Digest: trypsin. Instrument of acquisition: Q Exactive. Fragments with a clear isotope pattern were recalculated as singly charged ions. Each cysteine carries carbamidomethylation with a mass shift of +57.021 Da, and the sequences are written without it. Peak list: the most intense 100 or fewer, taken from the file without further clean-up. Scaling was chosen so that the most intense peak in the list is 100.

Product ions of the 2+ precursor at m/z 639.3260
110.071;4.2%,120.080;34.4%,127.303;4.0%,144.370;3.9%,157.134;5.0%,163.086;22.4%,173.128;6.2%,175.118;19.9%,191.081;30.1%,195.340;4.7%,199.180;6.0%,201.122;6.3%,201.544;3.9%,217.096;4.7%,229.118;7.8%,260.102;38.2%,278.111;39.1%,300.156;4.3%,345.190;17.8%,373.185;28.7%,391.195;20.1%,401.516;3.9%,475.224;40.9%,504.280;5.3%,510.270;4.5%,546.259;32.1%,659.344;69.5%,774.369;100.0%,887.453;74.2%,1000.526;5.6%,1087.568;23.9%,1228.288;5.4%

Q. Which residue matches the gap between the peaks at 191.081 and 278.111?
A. The gap amounts to 87.030; the matching residue is serine (S) at residue mass 87.032.

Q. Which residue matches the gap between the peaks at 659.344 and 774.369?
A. Observed difference: 115.025. Matching residue: aspartate (D). Residue mass: 115.027.

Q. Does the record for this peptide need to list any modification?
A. Yes - carbamylation on the N-terminus.

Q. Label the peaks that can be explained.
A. 175.118 y1 +R, 475.224 y4 +GNE, 546.259 y5 +A, 659.344 y6 +L, 774.369 y7 +D, 887.453 y8 +I, 1087.568 y10 +SL, 191.081 b1 +[Carbamyl]-F, 278.111 b2 +S, 391.195 b3 +L, 504.280 b4 +I, 260.102 b2-H2O, 373.185 b3-H2O, 163.086 a1, 173.128 int(SL-CO), 201.122 int(SL), 229.118 int(ID), 300.156 int(DLA), 120.080 imm. F

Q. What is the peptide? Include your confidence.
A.
1. [Carbamyl]-FSLIDLAGNER - 0.90